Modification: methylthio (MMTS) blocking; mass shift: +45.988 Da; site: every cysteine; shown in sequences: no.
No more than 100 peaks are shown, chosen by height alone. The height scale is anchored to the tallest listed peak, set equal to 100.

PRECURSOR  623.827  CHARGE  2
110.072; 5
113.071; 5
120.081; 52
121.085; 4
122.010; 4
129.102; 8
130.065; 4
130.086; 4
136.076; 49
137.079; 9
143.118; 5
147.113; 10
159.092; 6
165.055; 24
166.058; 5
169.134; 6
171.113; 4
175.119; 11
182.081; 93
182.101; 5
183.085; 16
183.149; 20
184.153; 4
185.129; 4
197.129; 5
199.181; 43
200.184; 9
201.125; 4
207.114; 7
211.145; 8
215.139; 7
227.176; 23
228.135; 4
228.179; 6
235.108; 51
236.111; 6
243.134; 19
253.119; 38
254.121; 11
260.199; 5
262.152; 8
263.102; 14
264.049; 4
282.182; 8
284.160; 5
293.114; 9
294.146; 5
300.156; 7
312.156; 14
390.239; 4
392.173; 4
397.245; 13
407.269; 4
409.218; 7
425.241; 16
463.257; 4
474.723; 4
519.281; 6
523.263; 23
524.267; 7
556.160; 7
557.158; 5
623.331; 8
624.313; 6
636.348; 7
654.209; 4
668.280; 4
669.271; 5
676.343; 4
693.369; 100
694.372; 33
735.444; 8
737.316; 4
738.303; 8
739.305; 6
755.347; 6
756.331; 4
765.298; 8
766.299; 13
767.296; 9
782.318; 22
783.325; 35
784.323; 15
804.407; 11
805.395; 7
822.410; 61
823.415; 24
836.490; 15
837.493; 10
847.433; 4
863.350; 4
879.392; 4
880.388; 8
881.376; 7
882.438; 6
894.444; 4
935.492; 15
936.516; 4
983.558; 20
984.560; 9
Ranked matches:
  (pyro)-QSILEGLNFSR 0.99
Matched intensity: 33%
Bonds covered: 8 of 10
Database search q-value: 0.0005
Measured neutral mass: 1245.639 Da
Order not shown by the fragments: Q1-I3
Fragment ions: 120.081: immonium F; 121.085: immonium F isotope; 175.119: y1; 262.152: y2; 284.160: a3; 294.146: b3-H2O; 300.156: int(LEG); 312.156: b3; 397.245: a4; 409.218: y3; 425.241: b4; 523.263: y4; 524.267: y4 isotope; 636.348: y5; 676.343: y6-NH3; 693.369: y6; 694.372: y6 isotope; 804.407: y7-H2O; 822.410: y7; 823.415: y7 isotope; 935.492: y8

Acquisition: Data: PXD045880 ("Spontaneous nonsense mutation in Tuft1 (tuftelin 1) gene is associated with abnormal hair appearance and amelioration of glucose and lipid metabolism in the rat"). Sample organism: Rattus norvegicus. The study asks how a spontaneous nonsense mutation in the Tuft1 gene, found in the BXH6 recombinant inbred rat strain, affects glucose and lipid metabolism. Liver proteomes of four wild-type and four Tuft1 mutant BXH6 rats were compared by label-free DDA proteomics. Sample details: strain: BXH6 recombinant inbred; material: liver; genotype: wild type. The peptides come from proteins digested with trypsin. Run on Orbitrap Exploris 480, fragmented with HCD.